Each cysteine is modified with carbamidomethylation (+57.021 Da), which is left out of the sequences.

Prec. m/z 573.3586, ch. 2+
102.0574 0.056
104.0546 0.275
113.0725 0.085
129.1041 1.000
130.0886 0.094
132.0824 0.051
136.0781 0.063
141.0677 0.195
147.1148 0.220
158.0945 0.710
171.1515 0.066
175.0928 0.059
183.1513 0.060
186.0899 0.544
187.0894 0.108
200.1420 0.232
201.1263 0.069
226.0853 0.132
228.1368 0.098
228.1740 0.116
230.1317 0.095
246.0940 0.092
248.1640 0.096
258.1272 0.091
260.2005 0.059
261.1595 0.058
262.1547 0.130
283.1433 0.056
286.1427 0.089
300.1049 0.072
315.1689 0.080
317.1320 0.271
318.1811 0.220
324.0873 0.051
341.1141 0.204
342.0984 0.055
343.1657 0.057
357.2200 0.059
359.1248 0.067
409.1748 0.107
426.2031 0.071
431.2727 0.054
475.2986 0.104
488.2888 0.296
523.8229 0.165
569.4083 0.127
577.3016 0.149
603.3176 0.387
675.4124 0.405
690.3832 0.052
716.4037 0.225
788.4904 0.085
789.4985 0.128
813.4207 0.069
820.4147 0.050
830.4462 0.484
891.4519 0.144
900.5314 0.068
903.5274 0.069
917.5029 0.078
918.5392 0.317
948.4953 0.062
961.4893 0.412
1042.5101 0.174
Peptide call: VKEGYPLLVK (prob. 90%)
Mods: none; Monoisotopic mass: 1144.6856 Da; Precursor mass error: +14.9 ppm; Matched intensity: 25%; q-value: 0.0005; Precursor neutral mass: 1144.703 Da
Peak identities: 102.0574 = Imm-E, 129.1041 = y1-18, 130.0886 = y1-17, 136.0781 = Imm-Y, 147.1148 = y1, 228.1740 = b2, 357.2200 = b3, 523.8229 = y9^2, 569.4083 = y5, 577.3016 = b5, 789.4985 = y7, 900.5314 = b8, 918.5392 = y8
Probably co-isolated: NAMNIDGLGNK (2+, m/z 573.79): 186.0899 = b2, 261.1595 = y2, 317.1320 = b3, 318.1811 = y3, 488.2888 = y5, 603.3176 = y6, 716.4037 = y7, 830.4462 = y8, 961.4893 = y9

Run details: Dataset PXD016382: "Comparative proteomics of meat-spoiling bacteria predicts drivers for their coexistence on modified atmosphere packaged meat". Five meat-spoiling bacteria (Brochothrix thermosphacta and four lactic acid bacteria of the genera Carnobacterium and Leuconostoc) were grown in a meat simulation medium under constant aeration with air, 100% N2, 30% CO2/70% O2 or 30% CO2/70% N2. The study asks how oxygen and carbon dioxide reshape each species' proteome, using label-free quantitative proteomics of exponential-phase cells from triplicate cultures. Digestion was done with trypsin. MS2 spectra: HCD, acquired on Q Exactive HF-X.